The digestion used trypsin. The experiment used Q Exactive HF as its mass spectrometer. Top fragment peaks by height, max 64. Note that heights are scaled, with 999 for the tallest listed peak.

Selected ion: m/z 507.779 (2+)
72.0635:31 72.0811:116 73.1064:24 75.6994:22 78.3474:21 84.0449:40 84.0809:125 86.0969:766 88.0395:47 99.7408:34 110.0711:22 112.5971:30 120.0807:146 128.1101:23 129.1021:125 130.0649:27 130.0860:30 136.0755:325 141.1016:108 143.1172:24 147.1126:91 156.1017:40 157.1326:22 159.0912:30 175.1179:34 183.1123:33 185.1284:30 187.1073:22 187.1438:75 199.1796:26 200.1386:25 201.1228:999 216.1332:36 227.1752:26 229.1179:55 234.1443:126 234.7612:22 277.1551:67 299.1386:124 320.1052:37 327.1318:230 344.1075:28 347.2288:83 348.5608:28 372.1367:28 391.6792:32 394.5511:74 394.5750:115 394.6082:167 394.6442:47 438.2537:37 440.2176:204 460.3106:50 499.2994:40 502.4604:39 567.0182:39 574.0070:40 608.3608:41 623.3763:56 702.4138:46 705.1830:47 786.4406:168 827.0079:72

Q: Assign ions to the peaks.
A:
147.11 y1
234.14 y2
347.23 y3
460.31 y4
623.38 y5
786.44 y6
229.12 b2
129.10 y1-H2O
130.09 y1-NH3
216.13 y2-H2O
88.04 a1
201.12 a2
199.18 int LI-CO
227.18 int LI
277.16 int IY
299.14 int YY-CO
327.13 int YY
440.22 int IYY
84.08 K-NH3 immonium
86.10 L/I immonium
136.08 Y immonium

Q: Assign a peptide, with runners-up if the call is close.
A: DIYYLISK (firm, 99%)

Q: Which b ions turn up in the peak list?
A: b2.

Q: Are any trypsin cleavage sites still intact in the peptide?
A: Zero missed sites.

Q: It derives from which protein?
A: Ras-related protein Rab-25 (G4M0X0), residues 171 to 178.

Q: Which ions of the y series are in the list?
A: y1, y2, y3, y4, y5 and y6.